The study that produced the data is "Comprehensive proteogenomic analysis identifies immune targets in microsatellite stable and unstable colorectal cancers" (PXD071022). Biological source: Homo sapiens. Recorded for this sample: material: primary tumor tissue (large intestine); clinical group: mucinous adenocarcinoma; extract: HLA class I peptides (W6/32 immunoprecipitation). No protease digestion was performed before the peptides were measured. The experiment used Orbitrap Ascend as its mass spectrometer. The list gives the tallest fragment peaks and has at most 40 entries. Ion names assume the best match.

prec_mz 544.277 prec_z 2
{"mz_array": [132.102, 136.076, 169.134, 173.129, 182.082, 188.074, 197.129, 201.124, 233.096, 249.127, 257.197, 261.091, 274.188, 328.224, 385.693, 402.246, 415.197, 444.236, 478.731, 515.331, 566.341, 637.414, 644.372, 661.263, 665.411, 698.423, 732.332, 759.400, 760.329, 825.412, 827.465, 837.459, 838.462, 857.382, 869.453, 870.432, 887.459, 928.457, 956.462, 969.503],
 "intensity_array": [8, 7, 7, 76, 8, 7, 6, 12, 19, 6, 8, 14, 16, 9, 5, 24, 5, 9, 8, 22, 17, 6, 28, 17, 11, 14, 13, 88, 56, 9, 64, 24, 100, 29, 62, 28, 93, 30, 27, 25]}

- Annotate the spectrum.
  y1 132.102, a2 233.096, b2 261.091, y3 328.224, b8 2+ 478.731, b5 661.263, y6 698.423, a6 732.332, b6 760.329, y7 827.465, b7 857.382, a8 928.457, b8 956.462

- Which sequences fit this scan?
  MEEDRVPVI
Chance of being right: 0.99

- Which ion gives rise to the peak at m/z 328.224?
  That's y3 at m/z 328.224, in other words the last 3 residues (PVI), charge 1+.

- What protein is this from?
  Repressor of RNA polymerase III transcription MAF1 homolog (MAF1, Q9H063), residues 246 to 254.